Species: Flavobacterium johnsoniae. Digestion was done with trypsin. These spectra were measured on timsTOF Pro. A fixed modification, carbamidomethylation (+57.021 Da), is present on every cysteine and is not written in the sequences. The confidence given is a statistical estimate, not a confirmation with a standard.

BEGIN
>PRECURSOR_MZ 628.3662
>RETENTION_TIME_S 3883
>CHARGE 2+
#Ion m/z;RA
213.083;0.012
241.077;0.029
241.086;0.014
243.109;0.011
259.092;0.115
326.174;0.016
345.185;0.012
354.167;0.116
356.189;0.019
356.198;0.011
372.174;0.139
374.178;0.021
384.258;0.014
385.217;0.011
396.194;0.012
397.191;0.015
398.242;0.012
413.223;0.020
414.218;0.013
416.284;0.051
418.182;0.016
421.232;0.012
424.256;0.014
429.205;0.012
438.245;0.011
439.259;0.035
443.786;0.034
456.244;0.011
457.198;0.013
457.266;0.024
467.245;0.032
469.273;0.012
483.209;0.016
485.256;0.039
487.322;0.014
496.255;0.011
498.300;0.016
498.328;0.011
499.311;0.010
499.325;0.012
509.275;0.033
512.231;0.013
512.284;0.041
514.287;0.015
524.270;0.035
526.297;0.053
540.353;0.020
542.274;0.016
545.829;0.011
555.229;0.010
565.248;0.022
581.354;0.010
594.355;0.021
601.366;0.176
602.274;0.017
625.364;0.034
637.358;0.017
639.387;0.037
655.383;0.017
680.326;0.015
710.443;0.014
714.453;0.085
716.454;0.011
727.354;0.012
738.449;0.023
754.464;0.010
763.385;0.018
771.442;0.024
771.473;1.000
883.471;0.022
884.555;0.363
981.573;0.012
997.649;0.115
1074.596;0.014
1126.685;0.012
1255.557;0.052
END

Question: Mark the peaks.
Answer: y8 771.47, y9 884.56, y6 601.37, b3 372.17, b3-H2O 354.17, y10 997.65, b2 259.09, y7 714.45, y4 416.28, b4 485.26, b5-H2O 524.27, b4-H2O 467.25, a4 457.27, b6-H2O 637.36, b5 542.27, a5 514.29, b2-H2O 241.09, y5 487.32, y10++ 499.33, y11 1126.69, int IGIN 398.24, int NAG 243.11

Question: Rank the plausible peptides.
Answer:
  EELIGINAGIVK, probability 99%

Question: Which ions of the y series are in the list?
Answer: y4, y5, y6, y7, y8, y9, y10 and y11.

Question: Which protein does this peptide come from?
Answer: Malate dehydrogenase (mdh, A5FHP3), residues 89 to 100.

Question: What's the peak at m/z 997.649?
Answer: The peak at m/z 997.649 is the ion y10, which here means the last 10 residues (LIGINAGIVK), charge 1+.